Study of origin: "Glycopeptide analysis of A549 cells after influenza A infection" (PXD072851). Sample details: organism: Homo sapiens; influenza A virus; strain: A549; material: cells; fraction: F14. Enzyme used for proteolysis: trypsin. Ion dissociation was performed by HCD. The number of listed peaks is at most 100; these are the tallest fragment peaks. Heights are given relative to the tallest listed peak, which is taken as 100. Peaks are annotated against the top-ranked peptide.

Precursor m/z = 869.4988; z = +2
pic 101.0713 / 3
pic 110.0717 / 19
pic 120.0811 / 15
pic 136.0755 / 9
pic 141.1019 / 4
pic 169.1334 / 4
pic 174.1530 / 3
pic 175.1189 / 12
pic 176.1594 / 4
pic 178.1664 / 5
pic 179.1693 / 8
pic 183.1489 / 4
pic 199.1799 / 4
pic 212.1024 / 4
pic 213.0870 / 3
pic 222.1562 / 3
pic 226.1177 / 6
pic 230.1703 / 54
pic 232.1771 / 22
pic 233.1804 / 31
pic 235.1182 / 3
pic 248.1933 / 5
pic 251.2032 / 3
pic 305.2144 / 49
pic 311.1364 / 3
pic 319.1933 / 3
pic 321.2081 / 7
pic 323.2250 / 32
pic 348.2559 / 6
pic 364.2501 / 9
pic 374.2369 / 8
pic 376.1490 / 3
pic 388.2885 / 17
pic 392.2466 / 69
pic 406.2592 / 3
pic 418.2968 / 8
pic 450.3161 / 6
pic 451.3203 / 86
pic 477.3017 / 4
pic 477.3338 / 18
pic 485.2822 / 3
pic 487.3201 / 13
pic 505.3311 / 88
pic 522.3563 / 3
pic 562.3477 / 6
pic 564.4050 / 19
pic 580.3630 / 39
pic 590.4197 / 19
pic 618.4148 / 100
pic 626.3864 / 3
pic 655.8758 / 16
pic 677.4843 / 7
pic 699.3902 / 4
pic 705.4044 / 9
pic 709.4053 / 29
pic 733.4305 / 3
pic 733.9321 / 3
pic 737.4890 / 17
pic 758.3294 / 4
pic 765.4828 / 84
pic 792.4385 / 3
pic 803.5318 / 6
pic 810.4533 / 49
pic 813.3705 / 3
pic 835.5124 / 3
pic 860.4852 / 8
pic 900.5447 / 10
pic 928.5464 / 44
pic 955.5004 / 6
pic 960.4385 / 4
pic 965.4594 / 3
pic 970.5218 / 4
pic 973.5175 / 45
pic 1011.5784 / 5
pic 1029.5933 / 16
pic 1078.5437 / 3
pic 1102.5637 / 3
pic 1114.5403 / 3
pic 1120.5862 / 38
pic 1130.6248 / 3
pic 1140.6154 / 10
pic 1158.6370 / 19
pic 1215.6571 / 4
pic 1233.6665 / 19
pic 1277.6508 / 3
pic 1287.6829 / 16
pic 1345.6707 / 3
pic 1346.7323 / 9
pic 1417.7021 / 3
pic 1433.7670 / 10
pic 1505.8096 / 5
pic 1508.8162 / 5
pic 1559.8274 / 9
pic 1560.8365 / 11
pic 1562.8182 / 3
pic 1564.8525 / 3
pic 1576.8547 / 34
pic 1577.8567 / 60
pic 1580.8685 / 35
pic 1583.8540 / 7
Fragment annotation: 451.3203 y1, 580.3630 y2, 709.4053 y3, 810.4533 y4, 973.5175 y5, 1120.5862 y6, 1233.6665 y7, 392.2466 b1, 505.3311 b2, 618.4148 b3, 765.4828 b4, 928.5464 b5, 1029.5933 b6, 1158.6370 b7, 1287.6829 b8, 562.3477 y2-H2O, 792.4385 y4-H2O, 955.5004 y5-H2O, 1215.6571 y7-H2O, 487.3201 b2-H2O, 1011.5784 b6-H2O, 364.2501 a1, 477.3338 a2, 590.4197 a3, 737.4890 a4, 311.1364 internal-FY, 120.0811 Imm-F, 136.0755 Imm-Y, 305.2144 tag ion
Peptide candidates:
1. [TMTpro]-SLLFYTEEK[TMTpro], 99%
Chemical formula: C69[13C]14H130N12[15N]4O23
Precursor mass error: -0.9 ppm
Bond coverage: 8 of 8
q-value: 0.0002
Protein match: Tectonin beta-propeller repeat-containing protein 2 (TECPR2, O15040)
Observed mass: 1736.983 Da